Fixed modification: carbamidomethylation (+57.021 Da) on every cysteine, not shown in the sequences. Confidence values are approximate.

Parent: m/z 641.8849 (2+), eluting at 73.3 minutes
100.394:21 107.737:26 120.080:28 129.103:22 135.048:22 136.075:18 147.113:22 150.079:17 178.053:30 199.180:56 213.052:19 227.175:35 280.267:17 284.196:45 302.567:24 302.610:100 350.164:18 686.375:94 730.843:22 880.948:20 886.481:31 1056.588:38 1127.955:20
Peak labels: 147.113: y1 +K, 686.375: y6, 886.481: y8 +TV, 1056.588: y10 +GI, 227.175: b2 +LL, 284.196: b3 +G, 129.103: y1-18, 199.180: a2
Best match: LLGITVPELEAK
Conf.: 0.90
Chemical formula: C59H103N13O18
Monoisotopic mass: 1281.7544 Da
Precursor error: +0.7 ppm
Share of listed intensity explained: 46%
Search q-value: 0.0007
Protein's organism: Aspergillus brasiliensis
Observed mass: 1281.755 Da
Residues whose order the peaks leave open: T5-V6, P7-A11

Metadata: Sampled organism(s): Aspergillus brasiliensis CBS 101740. Sample details: strain: CBS 101740; material: conidia; treatment: untreated control; dose: 0 J/cm2. The proteins had been digested by trypsin. Measurements were performed with Q Exactive HF as the instrument.